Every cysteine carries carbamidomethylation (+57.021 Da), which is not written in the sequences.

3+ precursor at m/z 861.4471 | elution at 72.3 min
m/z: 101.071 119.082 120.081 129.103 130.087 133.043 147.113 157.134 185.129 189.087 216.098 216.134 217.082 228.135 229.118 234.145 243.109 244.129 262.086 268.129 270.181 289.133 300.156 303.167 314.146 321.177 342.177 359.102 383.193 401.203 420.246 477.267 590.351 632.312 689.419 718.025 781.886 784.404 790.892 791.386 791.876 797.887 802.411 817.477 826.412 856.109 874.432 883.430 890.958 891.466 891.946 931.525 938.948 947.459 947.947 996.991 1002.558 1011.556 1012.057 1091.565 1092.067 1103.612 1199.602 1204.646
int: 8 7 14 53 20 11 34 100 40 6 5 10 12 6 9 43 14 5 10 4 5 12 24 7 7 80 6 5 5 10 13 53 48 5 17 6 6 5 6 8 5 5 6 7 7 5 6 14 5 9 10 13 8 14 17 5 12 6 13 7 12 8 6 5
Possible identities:
#1 ALDTCKIERSGFTTANQVLGVSSK	firm, 99%
Formula: C109H184N32O38S | Theoretical neutral mass: 2581.3170 Da | Mass error: +1.0 ppm | Share of listed intensity explained: 92% | Cleavages seen: 17 of 23 | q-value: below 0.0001 | Protein's organism: Mus musculus | Observed mass: 2581.319 Da | Order taken from the database: A1-L2, K6-I7, E8-F12
Identified fragments:
m/z 101.071: Q immonium
m/z 120.081: F immonium
m/z 129.103: y1-H2O
m/z 130.087: y1-NH3
m/z 133.043: C(cam) immonium
m/z 147.113: y1
m/z 157.134: a2
m/z 185.129: b2
m/z 189.087: internal DT-CO
m/z 216.134: y2-H2O
m/z 217.082: internal DT
m/z 228.135: internal QV
m/z 229.118: internal LD
m/z 234.145: y2
m/z 243.109: internal NQ
m/z 244.129: internal GVS
m/z 262.086: internal TC
m/z 270.181: internal VLG
m/z 289.133: internal CK
m/z 300.156: b3
m/z 303.167: y3-H2O
m/z 314.146: internal ANQ
m/z 321.177: y3
m/z 342.177: internal NQV
m/z 383.193: b4-H2O
m/z 401.203: b4
m/z 420.246: y4
m/z 477.267: y5
m/z 590.351: y6
m/z 689.419: y7
m/z 781.886: b14-H2O^2+
m/z 784.404: b7-H2O
m/z 790.892: b14^2+
m/z 791.386: b14^2+ 13C
m/z 802.411: b7
m/z 817.477: y8
m/z 826.412: b15^2+
m/z 874.432: b16-H2O^2+
m/z 883.430: b16^2+
m/z 890.958: y17^2+
m/z 891.466: y17^2+ 13C
m/z 931.525: y9
m/z 938.948: b17-NH3^2+
m/z 947.459: b17^2+
m/z 996.991: b18^2+
m/z 1002.558: y10
m/z 1011.556: y19^2+
m/z 1012.057: y19^2+ 13C
m/z 1091.565: y20^2+
m/z 1092.067: y20^2+ 13C
m/z 1103.612: y11
m/z 1199.602: y22^2+
m/z 1204.646: y12

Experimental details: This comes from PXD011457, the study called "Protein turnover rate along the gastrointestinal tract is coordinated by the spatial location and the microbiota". The analysed material came from Mus musculus. Experimental condition: fraction: SAX fraction pH 3. Enzyme: trypsin. For these spectra the fragmentation method was HCD.